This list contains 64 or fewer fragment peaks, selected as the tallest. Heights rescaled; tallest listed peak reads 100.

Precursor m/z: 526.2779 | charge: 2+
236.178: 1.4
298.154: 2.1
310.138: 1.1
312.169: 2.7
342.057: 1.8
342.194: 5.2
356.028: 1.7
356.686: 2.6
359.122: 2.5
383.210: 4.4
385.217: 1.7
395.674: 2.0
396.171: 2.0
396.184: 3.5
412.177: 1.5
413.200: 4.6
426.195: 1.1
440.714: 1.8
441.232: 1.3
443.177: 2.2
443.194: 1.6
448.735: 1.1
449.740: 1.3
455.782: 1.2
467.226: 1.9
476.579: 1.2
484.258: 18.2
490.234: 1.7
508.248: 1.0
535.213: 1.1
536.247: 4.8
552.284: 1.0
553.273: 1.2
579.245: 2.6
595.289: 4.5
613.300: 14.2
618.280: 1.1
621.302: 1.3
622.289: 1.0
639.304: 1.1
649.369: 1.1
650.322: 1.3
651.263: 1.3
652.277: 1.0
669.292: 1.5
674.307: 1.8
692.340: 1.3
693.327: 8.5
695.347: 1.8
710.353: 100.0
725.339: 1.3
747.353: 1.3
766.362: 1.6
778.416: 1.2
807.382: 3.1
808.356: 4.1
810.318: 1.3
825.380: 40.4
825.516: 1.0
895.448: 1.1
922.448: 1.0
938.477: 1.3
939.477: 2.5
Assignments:
383.210,y3 +AHR
484.258,y4 +T
613.300,y5 +E
710.353,y6 +P
825.380,y7 +D
467.226,y4-NH3
595.289,y5-H2O
692.340,y6-H2O
693.327,y6-NH3
808.356,y7-NH3
443.177,int DPET
Hits:
  LLDPETAHR 0.99
Formula: C45H74N14O15
Error: -4.3 ppm
Explained intensity: 69%
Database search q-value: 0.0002
Source protein: Dihydroorotate dehydrogenase (quinone), mitochondrial (DHODH, Q5E9W3)
Residues: 48-56
Protein's organism: Bos taurus
Measured neutral mass: 1050.541 Da
Order not fixed by the main ion series: A7-R9

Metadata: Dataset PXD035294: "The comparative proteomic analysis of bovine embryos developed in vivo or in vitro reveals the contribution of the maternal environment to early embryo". organism=Bos taurus. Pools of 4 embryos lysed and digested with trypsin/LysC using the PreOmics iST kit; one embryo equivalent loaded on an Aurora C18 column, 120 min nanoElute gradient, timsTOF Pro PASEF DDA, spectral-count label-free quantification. The protease used was trypsin. The data come from timsTOF.